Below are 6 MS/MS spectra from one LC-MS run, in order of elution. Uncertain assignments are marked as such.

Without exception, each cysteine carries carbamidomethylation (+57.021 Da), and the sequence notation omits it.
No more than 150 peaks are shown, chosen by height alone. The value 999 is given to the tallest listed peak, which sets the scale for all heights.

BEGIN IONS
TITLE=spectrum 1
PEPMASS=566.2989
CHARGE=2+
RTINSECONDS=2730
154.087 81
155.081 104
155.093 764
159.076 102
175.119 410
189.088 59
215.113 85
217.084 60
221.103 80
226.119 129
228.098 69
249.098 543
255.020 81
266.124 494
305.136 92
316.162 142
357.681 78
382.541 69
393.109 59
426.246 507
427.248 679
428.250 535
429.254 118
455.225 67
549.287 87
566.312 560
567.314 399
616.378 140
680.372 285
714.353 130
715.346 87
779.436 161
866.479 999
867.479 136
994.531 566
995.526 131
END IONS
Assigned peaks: none
Proposed sequence: unknown

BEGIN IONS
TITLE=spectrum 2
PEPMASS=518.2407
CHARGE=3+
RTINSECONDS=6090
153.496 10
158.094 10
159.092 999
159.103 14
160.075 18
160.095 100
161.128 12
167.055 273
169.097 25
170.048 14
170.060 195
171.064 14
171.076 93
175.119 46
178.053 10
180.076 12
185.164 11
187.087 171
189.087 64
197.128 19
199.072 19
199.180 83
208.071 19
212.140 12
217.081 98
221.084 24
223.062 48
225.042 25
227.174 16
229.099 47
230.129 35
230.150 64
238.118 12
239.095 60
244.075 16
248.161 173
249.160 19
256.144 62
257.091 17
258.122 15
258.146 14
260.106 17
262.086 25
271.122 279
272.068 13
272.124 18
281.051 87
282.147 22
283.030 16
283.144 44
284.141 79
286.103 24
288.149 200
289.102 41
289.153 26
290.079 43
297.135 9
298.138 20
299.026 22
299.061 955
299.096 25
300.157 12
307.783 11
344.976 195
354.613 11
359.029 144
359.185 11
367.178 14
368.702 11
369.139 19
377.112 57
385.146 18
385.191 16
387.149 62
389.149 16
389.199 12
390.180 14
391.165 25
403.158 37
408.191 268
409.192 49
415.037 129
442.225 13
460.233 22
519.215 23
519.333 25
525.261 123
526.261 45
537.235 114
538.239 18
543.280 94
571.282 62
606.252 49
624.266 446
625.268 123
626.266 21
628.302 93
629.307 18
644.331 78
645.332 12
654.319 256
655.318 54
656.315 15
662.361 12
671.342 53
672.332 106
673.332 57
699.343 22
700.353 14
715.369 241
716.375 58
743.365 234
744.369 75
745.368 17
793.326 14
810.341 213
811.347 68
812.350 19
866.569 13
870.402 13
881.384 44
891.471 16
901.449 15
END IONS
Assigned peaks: [(248.161, "y2"), (408.191, "y3"), (537.235, "y4"), (624.266, "y5"), (810.341, "y6"), (881.384, "y7"), (288.149, "b2"), (571.282, "b4"), (672.332, "b5"), (743.365, "b6"), (230.150, "y2-18"), (390.180, "y3-18"), (391.165, "y3-17"), (606.252, "y5-18"), (793.326, "y6-17"), (271.122, "b2-17"), (654.319, "b5-18"), (644.331, "a5"), (715.369, "a6"), (189.087, "int. SE-28"), (199.072, "int. SE-18"), (217.081, "int. SE"), (230.129, "int. AW-28"), (244.075, "int. CT-18"), (256.144, "int. PW-28"), (258.122, "int. AW"), (262.086, "int. CT"), (272.068, "int. EC-18"), (284.141, "int. PW"), (290.079, "int. EC"), (377.112, "int. SEC"), (403.158, "int. WSE"), (159.092, "imm W"), (160.095, "imm W isotope"), (272.124, "b2-17 isotope"), (289.153, "b2 isotope"), (409.192, "y3 isotope"), (538.239, "y4 isotope"), (625.268, "y5 isotope"), (626.266, "y5 2nd isotope"), (645.332, "a5 isotope"), (655.318, "b5-18 isotope"), (656.315, "b5-18 2nd isotope"), (673.332, "b5 isotope"), (716.375, "a6 isotope"), (744.369, "b6 isotope"), (745.368, "b6 2nd isotope"), (811.347, "y6 isotope"), (812.350, "y6 2nd isotope")]
Proposed sequence: MRPWTAWSECTK
Confidence in the match: 0.99
Next best: none
Share of listed intensity explained: 57%

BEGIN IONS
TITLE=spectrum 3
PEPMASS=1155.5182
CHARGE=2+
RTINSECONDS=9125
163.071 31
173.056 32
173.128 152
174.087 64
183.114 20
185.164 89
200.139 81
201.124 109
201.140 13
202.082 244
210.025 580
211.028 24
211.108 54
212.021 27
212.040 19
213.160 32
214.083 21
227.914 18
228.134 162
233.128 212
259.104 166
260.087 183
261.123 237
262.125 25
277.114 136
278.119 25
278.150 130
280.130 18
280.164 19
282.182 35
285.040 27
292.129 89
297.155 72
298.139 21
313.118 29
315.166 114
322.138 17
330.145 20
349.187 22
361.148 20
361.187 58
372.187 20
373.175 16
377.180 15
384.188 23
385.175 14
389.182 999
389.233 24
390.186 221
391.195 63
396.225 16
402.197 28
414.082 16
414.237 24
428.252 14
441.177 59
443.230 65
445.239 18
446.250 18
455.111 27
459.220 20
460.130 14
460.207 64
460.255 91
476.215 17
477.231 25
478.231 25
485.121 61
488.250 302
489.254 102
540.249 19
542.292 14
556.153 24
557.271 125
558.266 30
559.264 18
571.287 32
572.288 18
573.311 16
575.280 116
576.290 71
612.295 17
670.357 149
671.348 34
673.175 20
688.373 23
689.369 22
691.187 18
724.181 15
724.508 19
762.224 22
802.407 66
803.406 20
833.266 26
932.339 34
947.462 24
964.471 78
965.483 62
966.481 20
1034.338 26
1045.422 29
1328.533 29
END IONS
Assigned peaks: none
Proposed sequence: no reliable match

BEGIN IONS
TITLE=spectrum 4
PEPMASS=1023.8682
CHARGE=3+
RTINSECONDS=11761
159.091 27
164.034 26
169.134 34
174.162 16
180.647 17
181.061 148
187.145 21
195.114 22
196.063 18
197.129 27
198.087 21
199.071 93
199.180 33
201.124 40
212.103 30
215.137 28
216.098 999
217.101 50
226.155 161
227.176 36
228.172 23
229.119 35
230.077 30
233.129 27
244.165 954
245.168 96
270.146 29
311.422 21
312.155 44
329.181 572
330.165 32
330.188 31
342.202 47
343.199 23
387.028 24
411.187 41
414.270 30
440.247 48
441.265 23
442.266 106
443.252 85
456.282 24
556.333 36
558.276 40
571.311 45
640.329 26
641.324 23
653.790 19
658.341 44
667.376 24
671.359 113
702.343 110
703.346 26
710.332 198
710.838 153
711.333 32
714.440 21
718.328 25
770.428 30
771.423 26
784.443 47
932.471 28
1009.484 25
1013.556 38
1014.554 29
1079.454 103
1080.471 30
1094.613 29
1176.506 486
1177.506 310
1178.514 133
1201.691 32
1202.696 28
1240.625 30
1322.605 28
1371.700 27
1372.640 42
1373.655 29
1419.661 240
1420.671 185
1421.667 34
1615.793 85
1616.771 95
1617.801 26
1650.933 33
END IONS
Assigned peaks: [(244.165, "y2"), (718.328, "y6"), (1009.484, "y8"), (1322.605, "y11"), (1419.661, "y12"), (710.332, "y12^2+"), (1615.793, "y14"), (216.098, "b2"), (329.181, "b3"), (442.266, "b4"), (658.341, "b6"), (1650.933, "b15"), (226.155, "y2-18"), (198.087, "b2-18"), (199.071, "b2-17"), (312.155, "b3-17"), (640.329, "b6-18"), (1094.613, "b10-18"), (414.270, "a4"), (169.134, "int. PV-28"), (195.114, "int. PP"), (197.129, "int. PV"), (199.180, "int. LI-28"), (201.124, "int. DI-28"), (227.176, "int. LI"), (228.172, "int. VK"), (229.119, "int. DI"), (330.165, "int. ITD"), (342.202, "int. DII"), (343.199, "int. VKD"), (411.187, "int. PPSE"), (440.247, "int. VKDP"), (443.252, "int. LITD"), (456.282, "int. QLIT"), (702.343, "int. PPSEYK"), (217.101, "b2 isotope"), (245.168, "y2 isotope"), (703.346, "int. PPSEYK isotope"), (710.838, "y12^2+ isotope"), (711.333, "y12^2+ 2nd isotope"), (1420.671, "y12 isotope"), (1421.667, "y12 2nd isotope")]
Proposed sequence: SQLITDIIDIVKDPVPPSEYKTEEDPK
Confidence in the match: 0.90
Next best: none
Share of listed intensity explained: 67% | Organism: Mus musculus

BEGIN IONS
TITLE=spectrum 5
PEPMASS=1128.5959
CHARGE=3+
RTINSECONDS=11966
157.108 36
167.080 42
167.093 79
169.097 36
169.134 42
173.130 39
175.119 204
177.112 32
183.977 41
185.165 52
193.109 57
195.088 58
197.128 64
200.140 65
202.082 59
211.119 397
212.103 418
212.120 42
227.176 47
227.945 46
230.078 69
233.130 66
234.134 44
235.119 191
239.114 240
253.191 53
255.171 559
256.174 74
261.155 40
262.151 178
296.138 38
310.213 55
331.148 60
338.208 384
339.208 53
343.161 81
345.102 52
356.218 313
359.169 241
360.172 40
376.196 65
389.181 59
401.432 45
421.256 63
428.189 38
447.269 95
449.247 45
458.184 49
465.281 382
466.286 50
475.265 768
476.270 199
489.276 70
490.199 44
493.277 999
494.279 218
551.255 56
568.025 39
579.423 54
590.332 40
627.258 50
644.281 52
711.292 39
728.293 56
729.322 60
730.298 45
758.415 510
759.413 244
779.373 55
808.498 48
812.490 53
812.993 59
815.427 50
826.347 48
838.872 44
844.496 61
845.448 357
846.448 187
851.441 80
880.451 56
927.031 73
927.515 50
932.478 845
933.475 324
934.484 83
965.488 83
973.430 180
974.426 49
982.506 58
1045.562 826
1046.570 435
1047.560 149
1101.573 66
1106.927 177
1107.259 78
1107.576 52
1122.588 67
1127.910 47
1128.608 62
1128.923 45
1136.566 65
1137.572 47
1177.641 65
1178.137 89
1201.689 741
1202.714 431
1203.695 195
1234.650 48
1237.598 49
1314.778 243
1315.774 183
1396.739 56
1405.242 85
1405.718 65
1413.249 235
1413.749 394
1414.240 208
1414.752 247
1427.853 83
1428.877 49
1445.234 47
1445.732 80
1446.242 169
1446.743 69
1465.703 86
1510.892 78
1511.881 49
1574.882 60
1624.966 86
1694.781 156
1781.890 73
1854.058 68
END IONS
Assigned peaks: none
Proposed sequence: no reliable match

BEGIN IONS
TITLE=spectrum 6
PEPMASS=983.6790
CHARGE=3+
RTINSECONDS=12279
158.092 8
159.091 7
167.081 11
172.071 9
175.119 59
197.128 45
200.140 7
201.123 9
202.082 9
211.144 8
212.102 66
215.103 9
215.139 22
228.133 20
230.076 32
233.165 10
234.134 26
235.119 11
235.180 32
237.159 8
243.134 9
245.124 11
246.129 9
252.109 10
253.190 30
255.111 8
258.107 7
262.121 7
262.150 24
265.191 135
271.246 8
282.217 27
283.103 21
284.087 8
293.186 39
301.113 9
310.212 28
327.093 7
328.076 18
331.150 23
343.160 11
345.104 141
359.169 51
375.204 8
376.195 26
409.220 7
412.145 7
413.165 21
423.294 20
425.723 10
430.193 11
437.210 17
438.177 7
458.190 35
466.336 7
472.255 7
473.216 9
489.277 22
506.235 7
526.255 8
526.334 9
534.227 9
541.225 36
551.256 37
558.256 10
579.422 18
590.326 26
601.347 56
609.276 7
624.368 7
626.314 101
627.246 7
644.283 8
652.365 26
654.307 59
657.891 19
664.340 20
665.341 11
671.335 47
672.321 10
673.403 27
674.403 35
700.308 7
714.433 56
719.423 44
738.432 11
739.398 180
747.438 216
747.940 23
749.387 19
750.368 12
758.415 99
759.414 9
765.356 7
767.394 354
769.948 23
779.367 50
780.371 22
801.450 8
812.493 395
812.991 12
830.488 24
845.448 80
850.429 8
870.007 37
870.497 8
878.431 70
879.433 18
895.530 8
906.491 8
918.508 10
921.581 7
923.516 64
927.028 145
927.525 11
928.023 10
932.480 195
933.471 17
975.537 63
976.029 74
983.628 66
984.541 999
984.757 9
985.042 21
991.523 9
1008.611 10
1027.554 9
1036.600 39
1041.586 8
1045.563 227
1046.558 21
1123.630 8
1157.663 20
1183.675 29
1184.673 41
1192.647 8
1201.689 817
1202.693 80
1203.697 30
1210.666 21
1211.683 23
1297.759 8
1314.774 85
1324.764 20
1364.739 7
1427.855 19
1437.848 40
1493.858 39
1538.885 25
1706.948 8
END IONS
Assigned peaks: none
Proposed sequence: no confident match

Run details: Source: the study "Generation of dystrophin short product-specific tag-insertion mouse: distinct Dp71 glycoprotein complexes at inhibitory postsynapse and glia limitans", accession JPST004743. Sample from Mus musculus. Digest: trypsin. Instrument = Q Exactive; fragmentation = HCD.